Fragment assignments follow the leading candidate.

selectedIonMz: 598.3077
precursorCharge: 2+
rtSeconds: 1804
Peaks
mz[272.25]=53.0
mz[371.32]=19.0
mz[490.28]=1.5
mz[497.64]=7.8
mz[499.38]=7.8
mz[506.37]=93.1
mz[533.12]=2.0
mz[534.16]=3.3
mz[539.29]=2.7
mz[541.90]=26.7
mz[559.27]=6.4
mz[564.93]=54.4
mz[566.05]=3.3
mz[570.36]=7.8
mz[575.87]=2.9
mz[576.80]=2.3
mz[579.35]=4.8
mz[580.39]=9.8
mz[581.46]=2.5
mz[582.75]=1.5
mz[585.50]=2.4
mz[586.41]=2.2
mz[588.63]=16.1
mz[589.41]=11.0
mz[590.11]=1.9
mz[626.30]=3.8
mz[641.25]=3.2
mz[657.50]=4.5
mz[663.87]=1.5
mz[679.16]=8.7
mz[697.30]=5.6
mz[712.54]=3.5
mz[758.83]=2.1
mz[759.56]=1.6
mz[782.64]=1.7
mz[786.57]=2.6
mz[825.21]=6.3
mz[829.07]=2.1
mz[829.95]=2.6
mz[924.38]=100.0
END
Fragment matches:
272.25,y2+
371.32,y3+
499.38,y4+
570.36,y5+
657.50,y6+
786.57,y7+
506.37,y9++
541.90,y10++
539.29,b5+
626.30,b6+
697.30,b7+
924.38,b9+
Putative peptide: [Acetyl]-AAPQESAQVPR - 99%
Mods: acetylation on the N-terminus
Calculated mass: 1194.5993 Da
Bonds covered: 8 of 10
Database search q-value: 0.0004
From protein: UBC core domain-containing protein (CGI_10015460, K1RBM7)
Location: 2-12
Taxon: Magallana gigas
Measured neutral mass: 1194.601 Da
Residues whose order the peaks leave open: P3-Q4, P10-R11

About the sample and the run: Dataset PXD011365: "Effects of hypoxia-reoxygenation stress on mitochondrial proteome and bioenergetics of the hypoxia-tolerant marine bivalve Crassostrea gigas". This sample is of Magallana gigas origin. Digested with trypsin. Fragmentation = CID. Fragment m/z values are accurate only to about 0.5.